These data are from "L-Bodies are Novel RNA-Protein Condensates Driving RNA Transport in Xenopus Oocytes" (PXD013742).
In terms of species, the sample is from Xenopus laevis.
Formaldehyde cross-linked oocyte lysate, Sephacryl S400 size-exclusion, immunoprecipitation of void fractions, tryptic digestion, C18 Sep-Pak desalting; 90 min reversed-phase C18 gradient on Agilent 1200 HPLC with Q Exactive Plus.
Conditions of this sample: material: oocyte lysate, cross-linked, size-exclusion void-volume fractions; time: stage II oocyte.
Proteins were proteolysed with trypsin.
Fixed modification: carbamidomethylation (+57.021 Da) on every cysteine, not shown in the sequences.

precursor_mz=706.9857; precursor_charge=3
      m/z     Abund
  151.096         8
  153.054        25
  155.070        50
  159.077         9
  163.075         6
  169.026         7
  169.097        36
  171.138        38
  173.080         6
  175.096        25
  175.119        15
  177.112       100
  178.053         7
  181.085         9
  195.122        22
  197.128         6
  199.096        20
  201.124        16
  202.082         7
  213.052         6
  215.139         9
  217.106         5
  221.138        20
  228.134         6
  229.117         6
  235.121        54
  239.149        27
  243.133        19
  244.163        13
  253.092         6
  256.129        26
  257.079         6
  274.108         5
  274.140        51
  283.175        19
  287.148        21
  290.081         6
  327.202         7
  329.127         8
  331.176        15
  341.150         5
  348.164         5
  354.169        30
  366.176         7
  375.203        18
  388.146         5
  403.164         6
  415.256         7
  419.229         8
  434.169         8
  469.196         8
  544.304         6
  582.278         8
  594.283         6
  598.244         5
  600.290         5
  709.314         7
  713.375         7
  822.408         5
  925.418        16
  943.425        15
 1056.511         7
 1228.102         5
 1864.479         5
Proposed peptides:
  HPHDIIDDINSGELECPAS (highly likely, 90%)
Modified residues: only the fixed ones; Elemental formula: C88H135N25O34S; Calculated monoisotopic mass: 2117.9324 Da; Error: +1.4 ppm; Matched intensity: 29%; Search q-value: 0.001; Neutral mass: 2117.935 Da; Residues whose order the peaks leave open: H1-P2, H3-I5, N10-E15, P17-S19
Explained peaks:
- y_3+, 274.140
- y_4+, 434.169
- b_2+, 235.121
- b_5+, 600.290
- b_6+, 713.375
- b_8+, 943.425
- b_9+, 1056.511
- y_2-H2O+, 159.077
- y_3-H2O+, 256.129
- b_2-H2O+, 217.106
- b_3-H2O+, 354.169
- b_4-H2O+, 469.196
- b_5-H2O+, 582.278
- b_8-H2O+, 925.418
- int(CPA), 329.127
- int(HDI), 366.176
- int(NSGE), 388.146
- int(LEC), 403.164